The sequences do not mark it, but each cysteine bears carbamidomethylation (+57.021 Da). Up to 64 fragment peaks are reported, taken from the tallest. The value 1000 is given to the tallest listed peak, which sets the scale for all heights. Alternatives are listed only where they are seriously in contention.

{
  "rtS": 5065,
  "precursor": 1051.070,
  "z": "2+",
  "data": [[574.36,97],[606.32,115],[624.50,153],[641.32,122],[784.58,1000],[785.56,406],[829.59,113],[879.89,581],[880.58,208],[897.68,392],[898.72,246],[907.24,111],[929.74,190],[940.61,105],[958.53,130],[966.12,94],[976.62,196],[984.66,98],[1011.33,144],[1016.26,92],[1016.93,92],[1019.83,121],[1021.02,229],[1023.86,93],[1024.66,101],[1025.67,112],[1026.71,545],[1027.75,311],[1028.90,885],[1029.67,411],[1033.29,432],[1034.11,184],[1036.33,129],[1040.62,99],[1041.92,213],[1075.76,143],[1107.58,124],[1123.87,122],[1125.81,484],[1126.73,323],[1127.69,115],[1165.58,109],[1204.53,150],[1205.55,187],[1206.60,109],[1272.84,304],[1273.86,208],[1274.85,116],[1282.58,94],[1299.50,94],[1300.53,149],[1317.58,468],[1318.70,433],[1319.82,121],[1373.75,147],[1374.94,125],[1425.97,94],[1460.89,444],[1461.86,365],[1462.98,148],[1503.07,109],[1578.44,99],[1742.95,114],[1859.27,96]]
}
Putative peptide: DGGNPSLSTFVELPITIVNK
Assignment confidence: 90%
PTMs: none
Formula: C94H153N23O31
Calculated monoisotopic mass: 2100.1103 Da
Intensity explained: 55%
Bonds covered: 9 of 19
Taxon: Mus musculus
Measured neutral mass: 2100.125 Da
Order not shown by the fragments: D1-N4, P5-L7, P14-I15, T16-K20
Peak labels: {"y5": 574.36, "b7": 641.32, "y7": 784.58, "y7+i": 785.56, "b9": 829.59, "y16^2": 879.89, "y8-17": 880.58, "y8": 897.68, "y8+i": 898.72, "b10-18": 958.53, "b10": 976.62, "y9": 1026.71, "y9+i": 1027.75, "y10": 1125.81, "y10+i": 1126.73, "b12": 1204.53, "y11": 1272.84, "y11+i": 1273.86, "b13": 1317.58, "b13+i": 1318.70, "y12": 1373.75, "y12+i": 1374.94, "y13": 1460.89, "y13+i": 1461.86}

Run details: The sample was taken from Mus musculus. The sample: run type: fraction series; material: brain; extract: whole proteome, in-gel tryptic digest; fraction: 1. The digest was prepared with trypsin. Which instrument and fragmentation? LTQ Orbitrap and CID. Fragment m/z values are accurate only to about 0.5.